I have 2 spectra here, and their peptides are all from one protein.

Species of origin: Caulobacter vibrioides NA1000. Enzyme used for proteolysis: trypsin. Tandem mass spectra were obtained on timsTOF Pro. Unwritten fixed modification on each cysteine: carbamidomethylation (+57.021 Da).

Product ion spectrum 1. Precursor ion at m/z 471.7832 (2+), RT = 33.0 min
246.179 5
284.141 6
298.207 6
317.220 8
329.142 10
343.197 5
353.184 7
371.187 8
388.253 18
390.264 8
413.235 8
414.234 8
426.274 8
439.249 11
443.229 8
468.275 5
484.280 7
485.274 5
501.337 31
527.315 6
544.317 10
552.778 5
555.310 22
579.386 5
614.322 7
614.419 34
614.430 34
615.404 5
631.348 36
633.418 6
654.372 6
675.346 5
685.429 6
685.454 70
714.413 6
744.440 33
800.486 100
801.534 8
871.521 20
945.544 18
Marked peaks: 246.179 (y2 +VK), 317.220 (y3 +A), 388.253 (y4 +A), 501.337 (y5 +L), 614.419 (y6 +L), 685.454 (y7 +A), 800.486 (y8 +D), 871.521 (y9 +A), 329.142 (b4), 555.310 (b6 +LL), 527.315 (a6), 413.235 (DALL internal)
Shortlist:
1. AADALLAAVK (high, 99%)

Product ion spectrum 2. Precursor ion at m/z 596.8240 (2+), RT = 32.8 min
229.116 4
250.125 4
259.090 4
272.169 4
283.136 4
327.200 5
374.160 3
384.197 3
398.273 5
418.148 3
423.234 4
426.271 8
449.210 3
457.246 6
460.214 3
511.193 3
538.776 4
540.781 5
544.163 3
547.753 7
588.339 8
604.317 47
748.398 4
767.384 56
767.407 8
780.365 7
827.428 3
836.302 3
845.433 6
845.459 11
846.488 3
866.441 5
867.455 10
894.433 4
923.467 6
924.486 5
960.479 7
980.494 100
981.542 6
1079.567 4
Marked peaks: 272.169 (y2 +PR), 457.246 (y4 +GQ), 604.317 (y5 +F), 767.384 (y6 +Y), 384.197 (y6^2+), 866.441 (y7 +V), 923.467 (y8 +G), 980.494 (y9 +G), 1079.567 (y10 +V), 327.200 (b4), 426.271 (b5 +V), 398.273 (a5), 283.136 (GQP internal)
Shortlist:
1. LVGGVYFGQPR (high, 99%)

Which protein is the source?
3-isopropylmalate dehydrogenase (leuB, Q9ABN3).

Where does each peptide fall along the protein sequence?
LVGGVYFGQPR (131-141), AADALLAAVK (312-321).

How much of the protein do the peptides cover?
21 of its 350 residues (6%).